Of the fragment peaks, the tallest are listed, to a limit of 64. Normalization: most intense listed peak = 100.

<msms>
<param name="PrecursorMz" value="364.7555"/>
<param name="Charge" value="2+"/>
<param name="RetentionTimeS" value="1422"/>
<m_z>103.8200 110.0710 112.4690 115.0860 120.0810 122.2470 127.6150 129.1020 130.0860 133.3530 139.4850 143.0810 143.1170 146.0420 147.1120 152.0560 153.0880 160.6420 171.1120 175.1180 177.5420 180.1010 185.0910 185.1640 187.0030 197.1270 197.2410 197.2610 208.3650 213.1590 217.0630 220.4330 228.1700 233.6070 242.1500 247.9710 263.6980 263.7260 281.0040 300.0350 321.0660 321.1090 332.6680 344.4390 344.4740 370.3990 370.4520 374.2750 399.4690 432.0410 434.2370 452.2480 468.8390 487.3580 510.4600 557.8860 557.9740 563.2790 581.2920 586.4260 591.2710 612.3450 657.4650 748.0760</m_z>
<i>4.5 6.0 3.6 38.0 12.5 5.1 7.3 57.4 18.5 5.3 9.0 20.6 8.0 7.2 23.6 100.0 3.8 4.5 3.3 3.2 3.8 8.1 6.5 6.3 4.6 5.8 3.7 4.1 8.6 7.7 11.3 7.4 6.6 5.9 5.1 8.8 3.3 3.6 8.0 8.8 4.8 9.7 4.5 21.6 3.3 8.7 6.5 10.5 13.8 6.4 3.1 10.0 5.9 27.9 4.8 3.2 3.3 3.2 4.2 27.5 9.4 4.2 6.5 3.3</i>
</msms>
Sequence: AAVLVKK [0.99]
Elemental formula: C34H65N9O8
Monoisotopic mass: 727.4956 Da
Precursor error: +1.1 ppm
Matched intensity: 35%
Bond coverage: 5 of 6
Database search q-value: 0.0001
Source protein: Large ribosomal subunit protein uL22 (rplV, P61177)
Protein positions: 43-49
Observed mass: 727.496 Da
Order not shown by the fragments: V5-K6
Assigned peaks: 115.0860 (a2), 129.1020 (y1-H2O), 130.0860 (y1-NH3), 143.0810 (b2), 147.1120 (y1), 242.1500 (b3), 374.2750 (y3), 487.3580 (y4), 586.4260 (y5), 657.4650 (y6)

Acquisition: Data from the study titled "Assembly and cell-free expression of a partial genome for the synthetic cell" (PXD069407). Experimental condition: material: cell-free expression reaction (PURE system); time: 16 h at 37 °C; extract: tryptic digest. Digestion of the proteins employed trypsin. Note that the instrument was Q Exactive.